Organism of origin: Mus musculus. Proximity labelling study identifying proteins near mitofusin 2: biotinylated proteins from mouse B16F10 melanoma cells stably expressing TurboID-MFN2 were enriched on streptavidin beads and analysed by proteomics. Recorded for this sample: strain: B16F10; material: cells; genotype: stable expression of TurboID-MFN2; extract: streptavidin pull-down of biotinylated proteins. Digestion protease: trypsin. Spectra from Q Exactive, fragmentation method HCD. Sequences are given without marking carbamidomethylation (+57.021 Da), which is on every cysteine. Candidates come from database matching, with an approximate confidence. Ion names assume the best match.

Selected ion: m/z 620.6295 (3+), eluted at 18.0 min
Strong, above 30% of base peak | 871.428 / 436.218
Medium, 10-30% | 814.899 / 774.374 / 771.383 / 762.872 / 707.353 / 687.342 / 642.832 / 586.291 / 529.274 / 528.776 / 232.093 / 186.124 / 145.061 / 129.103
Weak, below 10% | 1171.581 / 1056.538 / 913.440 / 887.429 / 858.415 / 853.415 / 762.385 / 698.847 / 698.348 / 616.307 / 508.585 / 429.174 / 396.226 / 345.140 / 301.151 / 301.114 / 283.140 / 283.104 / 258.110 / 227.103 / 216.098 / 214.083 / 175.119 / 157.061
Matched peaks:
175.119: y1
529.274: y4
616.307: y5
687.342: y6
774.374: y7
871.428: y8
436.218: y8^2
1056.538: y10
528.776: y10^2
1171.581: y11
586.291: y11^2
642.832: y12^2
707.353: y13^2
771.383: y14^2
814.899: y15^2
858.415: y16^2
145.061: b2
232.093: b3
853.415: y8-H2O
698.348: y13-H2O^2
762.872: y14-NH3^2
214.083: b3-H2O
301.114: b4-H2O
429.174: b5-H2O
186.124: int. GK
216.098: int. SQ
258.110: int. QE
301.151: int. DGK
345.140: int. SQE
698.847: y13-H2O^2 iso1
Interpretation: SGSSQELDGKPSASPQER (confidence 99%)
Chemical formula: C74H122N24O32 | Calculated monoisotopic mass: 1858.8657 Da | Error: +0.5 ppm | Explained intensity: 85% | Backbone bonds with an ion: 13 of 17 | From protein: Serine/arginine repetitive matrix protein 2 (Srrm2, Q8BTI8) | Protein's organism: Mus musculus